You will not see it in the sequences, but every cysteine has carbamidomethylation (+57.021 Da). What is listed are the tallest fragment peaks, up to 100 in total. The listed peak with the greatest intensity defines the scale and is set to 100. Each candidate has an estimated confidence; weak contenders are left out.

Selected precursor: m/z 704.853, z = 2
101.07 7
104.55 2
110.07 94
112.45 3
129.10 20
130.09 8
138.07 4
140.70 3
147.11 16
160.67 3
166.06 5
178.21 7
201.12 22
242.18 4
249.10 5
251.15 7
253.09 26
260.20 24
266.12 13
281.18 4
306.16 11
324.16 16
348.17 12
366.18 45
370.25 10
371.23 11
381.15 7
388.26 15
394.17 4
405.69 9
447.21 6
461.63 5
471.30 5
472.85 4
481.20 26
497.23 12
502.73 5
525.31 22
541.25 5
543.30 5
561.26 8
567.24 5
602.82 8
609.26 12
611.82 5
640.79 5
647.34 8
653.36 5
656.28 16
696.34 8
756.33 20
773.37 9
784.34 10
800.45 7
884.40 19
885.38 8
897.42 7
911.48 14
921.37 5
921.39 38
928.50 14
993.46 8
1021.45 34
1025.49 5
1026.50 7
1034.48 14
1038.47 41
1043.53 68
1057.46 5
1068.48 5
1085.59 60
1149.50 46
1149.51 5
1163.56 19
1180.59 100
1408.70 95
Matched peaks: imm. Q 101.07; imm. H 110.07; y1-H2O 129.10; y1-NH3 130.09; y1 147.11; a2 201.12; y2-H2O 242.18; LH internal 251.15; HD internal 253.09; y2 260.20; QH internal 266.12; b3-H2O 348.17; b3 366.18; y3-H2O 370.25; y3-NH3 371.23; HDQ internal 381.15; y3 388.26; b4 481.20; y4 525.31; b5 609.26; y10(2+) 647.34; precursor-NH3(2+) 696.34; b6 756.33; y6 800.45; y7-NH3 911.48; y7 928.50; a8 993.46; b8 1021.45; y8-NH3 1026.50; y8 1043.53; b9 1149.50; y9-NH3 1163.56; y9 1180.59; precursor 1408.70
Rank 1: DLHDQFQHQLK
Estimated confidence: 99%
Also possible: none in contention
Elemental formula: C62H93N19O19; Calculated monoisotopic mass: 1407.6895 Da; Share of listed intensity explained: 68%; Bonds covered: 10 of 10; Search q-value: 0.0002; Residues the ladder does not order: none

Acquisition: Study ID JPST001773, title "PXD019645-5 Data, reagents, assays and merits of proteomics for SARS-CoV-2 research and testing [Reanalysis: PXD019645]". The digestion used trypsin. Tandem mass spectra were obtained on Orbitrap Fusion Lumos.